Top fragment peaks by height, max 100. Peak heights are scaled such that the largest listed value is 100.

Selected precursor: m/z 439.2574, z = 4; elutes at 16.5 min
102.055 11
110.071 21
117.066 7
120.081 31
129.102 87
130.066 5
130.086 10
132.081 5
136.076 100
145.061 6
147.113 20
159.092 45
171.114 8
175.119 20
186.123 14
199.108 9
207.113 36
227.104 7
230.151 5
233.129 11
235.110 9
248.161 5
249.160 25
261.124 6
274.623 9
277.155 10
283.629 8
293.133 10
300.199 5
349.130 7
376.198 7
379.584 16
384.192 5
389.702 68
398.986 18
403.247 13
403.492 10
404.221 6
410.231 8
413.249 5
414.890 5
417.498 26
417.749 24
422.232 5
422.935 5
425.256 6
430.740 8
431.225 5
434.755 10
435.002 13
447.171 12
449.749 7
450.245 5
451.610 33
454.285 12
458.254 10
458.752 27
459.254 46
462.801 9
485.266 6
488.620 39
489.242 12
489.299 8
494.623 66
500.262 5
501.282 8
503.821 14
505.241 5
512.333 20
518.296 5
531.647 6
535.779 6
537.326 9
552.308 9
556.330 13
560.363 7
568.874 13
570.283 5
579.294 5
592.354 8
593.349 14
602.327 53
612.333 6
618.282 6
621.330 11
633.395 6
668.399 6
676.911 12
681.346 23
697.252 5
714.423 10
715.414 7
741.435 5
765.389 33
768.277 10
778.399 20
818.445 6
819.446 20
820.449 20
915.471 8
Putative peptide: SGKESELVLRVPQRR (prob. 99%)
Mods: none
Molecular formula: C74H132N26O23
Theoretical neutral mass: 1752.9959 Da
Mass error: +2.6 ppm
Matched intensity: 25%
Bond coverage: 10 of 14
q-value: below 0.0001
Organism: Akkermansia muciniphila
Order not shown by the fragments: L9-V11, P12-R14
What each peak is:
102.055 imm. E
117.066 a2
145.061 b2
175.119 y1
379.584 y9^3
384.192 b4-H2O
403.247 y13^4
417.498 y14^4
417.749 y14^4 isotope
434.755 prec-H2O^4
435.002 prec-NH3^4
451.610 y11^3
454.285 y7-NH3^2
462.801 y7^2
494.623 y12^3
503.821 y8-NH3^2
512.333 y8^2
537.326 y13^3
556.330 y4
560.363 y9-NH3^2
568.874 y9^2
618.282 b6
633.395 y10^2
668.399 y11-NH3^2
676.911 y11^2
741.435 y12^2

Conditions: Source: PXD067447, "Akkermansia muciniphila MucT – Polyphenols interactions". This one is from Akkermansia muciniphila ATCC BAA-835. Conditions of this sample: strain: MucT (ATCC BAA-835); material: cells; medium: basal medium; treatment: vehicle control; time: 21 h. The digest was prepared with trypsin. Acquisition: HCD on Orbitrap Exploris 480.